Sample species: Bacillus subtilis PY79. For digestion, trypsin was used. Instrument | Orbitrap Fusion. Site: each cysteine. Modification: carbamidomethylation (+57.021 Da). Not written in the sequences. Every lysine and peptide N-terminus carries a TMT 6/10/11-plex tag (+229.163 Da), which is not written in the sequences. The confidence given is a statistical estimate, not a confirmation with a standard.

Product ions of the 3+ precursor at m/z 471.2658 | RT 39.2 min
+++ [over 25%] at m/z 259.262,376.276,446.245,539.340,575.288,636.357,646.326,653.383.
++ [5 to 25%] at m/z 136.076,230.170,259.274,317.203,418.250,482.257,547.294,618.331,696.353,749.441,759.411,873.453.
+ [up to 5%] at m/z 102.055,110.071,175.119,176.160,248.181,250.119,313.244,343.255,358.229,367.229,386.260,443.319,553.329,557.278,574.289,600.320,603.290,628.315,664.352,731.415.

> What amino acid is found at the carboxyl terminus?
The residue is lysine (K).

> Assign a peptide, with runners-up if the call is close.
SEEALNYK
Confidence in the match: 99%

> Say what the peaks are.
[(575.288, "b3"), (646.326, "b4"), (376.276, "y1"), (539.340, "y2"), (636.357, "y3-NH3"), (653.383, "y3"), (446.245, "b2"), (547.294, "a3"), (618.331, "a4"), (230.170, "whole tag"), (136.076, "immonium Y"), (759.411, "b5"), (873.453, "b6"), (749.441, "y4-NH3"), (317.203, "b1"), (418.250, "a2"), (731.415, "a5"), (628.315, "b4-H2O"), (557.278, "b3-H2O"), (102.055, "immonium E")]

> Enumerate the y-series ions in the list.
y1, y2 and y3.